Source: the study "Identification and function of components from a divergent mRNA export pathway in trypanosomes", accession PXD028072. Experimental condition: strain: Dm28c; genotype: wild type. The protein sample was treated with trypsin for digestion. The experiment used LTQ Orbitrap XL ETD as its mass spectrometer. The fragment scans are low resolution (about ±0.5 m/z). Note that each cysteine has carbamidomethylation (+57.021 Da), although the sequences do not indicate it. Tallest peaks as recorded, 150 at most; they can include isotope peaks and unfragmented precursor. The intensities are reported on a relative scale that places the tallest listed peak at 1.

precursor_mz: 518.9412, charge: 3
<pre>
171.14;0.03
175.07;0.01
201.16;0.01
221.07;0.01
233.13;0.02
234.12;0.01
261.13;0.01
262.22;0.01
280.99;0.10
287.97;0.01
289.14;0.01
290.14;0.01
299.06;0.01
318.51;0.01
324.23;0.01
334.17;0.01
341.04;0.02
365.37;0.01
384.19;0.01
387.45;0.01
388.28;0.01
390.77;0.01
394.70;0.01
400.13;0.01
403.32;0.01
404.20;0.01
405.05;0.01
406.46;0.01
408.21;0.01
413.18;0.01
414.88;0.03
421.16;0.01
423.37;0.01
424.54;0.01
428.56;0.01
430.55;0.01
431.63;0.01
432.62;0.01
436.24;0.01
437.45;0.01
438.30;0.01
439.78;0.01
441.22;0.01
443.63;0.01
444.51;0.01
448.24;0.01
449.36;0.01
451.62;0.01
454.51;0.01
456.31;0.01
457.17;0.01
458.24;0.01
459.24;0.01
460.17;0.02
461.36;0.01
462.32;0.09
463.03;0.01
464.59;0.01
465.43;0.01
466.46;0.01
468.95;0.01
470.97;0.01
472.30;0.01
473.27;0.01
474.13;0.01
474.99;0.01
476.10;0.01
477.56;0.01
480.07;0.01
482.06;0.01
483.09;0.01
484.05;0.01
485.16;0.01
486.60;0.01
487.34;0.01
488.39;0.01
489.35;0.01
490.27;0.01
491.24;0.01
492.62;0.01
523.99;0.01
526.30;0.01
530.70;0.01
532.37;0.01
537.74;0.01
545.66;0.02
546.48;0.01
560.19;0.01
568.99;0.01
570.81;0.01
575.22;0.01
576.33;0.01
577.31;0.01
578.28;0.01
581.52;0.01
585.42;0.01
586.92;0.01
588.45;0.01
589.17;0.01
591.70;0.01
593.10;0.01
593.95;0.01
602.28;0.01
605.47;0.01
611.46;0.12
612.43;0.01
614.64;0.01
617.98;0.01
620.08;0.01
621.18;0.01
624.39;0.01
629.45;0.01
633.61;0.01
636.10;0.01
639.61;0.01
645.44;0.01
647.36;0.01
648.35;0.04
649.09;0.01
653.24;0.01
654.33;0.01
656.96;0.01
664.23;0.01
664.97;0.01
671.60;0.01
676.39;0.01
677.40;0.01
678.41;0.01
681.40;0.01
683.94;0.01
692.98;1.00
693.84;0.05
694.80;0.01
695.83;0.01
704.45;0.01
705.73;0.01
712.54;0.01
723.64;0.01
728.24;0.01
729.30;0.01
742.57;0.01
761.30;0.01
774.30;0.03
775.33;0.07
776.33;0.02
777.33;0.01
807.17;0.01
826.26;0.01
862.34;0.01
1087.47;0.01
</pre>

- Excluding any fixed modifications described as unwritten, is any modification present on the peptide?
  No reportable modification.

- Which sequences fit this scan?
  1. AVYMRPGVGYGGLSK [very strong, 99%]

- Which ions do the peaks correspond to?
  171.14 b(2), 233.13 b(4)(2+), 462.32 y(13)(3+), 545.66 y(11)(2+), 611.46 y(12)(2+), 692.98 y(13)(2+), 775.33 b(7), 776.33 b(7) isotope

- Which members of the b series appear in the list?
  b2, b4 and b7.

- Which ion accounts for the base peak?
  Peak m/z 692.98 -> y(13)(2+): the last 13 residues (YMRPGVGYGGLSK), charge 2+.

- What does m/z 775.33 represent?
  That's b(7) at m/z 775.33, in other words the first 7 residues (AVYMRPG), charge 1+.

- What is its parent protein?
  Ribosomal protein S19 (TCDM_13966, V5DM12), residues 80 to 94.